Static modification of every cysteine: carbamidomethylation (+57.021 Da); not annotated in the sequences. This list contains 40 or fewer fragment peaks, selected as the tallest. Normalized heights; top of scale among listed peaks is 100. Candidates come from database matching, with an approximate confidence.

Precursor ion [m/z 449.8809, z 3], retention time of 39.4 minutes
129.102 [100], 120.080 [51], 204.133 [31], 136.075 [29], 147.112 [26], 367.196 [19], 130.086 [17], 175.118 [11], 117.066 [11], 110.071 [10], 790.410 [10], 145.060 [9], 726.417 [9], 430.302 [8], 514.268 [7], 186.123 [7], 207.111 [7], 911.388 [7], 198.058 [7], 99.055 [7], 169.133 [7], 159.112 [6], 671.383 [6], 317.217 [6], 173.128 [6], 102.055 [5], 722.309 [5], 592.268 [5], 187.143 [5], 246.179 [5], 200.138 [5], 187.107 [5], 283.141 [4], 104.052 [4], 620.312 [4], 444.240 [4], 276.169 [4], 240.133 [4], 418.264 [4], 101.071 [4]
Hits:
#1 GSFKGDQNFYGK, near certain
Error: -3.4 ppm; Share of listed intensity explained: 69%; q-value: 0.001; Order not shown by the fragments: G1-S2, F3-D6, Q7-N8
Peak annotations: y1+ at 147.112, y2+ at 204.133, y3+ at 367.196, y4+ at 514.268, b2+ at 145.060, b6+ at 592.268, y1-H2O+ at 129.102, y1-NH3+ at 130.086, y2-H2O+ at 186.123, y2-NH3+ at 187.107, y8-NH3+ at 911.388, a2+ at 117.066, int(FK) at 276.169, Imm-Q at 101.071, Imm-F at 120.080, Imm-Y at 136.075

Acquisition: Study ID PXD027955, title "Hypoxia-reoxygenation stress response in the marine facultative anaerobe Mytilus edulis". Species sampled: Mytilus edulis. The sample: material: digestive gland mitochondria; extract: phosphoprotein enrichment; treatment: normoxic control. Proteins were subjected to digestion with trypsin. The instrument used was Q Exactive.